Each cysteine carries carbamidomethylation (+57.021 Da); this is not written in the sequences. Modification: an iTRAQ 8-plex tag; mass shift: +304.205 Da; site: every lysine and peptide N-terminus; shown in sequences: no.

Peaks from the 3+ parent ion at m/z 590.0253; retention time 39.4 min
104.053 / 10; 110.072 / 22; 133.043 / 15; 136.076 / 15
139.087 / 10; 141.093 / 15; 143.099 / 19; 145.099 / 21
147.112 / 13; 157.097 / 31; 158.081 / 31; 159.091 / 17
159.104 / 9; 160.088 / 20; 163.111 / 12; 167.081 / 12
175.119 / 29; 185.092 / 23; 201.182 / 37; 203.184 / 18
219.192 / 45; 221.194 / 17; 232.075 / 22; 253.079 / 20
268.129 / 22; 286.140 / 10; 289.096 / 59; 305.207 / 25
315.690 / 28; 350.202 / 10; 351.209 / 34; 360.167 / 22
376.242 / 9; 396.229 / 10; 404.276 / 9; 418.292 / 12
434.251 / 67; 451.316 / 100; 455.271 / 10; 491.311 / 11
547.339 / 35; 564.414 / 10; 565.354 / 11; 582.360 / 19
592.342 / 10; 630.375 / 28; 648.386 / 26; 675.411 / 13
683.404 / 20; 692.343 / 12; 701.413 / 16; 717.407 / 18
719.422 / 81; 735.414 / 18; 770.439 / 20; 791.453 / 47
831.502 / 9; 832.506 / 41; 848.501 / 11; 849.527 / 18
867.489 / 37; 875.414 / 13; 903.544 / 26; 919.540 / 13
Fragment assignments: 451.32 = y1 | 849.53 = y5 | 434.25 = b1 | 547.34 = b2 | 648.39 = b3 | 735.41 = b4 | 848.50 = b5 | 919.54 = b6 | 832.51 = y5-NH3 | 903.54 = y6-NH3 | 630.38 = b3-H2O | 717.41 = b4-H2O | 268.13 = internal PST-H2O | 286.14 = internal PST
Top hit: EITSLAPSTIK (0.65); or EITSLAPSTLK (0.35)
The sequence fits with Ile and with Leu.

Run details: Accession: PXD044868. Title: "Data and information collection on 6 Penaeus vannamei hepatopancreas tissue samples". The sample comes from Penaeus vannamei. Recorded for this sample: material: hepatopancreas; treatment: white spot syndrome virus infection; time: 12 h post infection. Digestion protease: trypsin. Spectra from Q Exactive HF.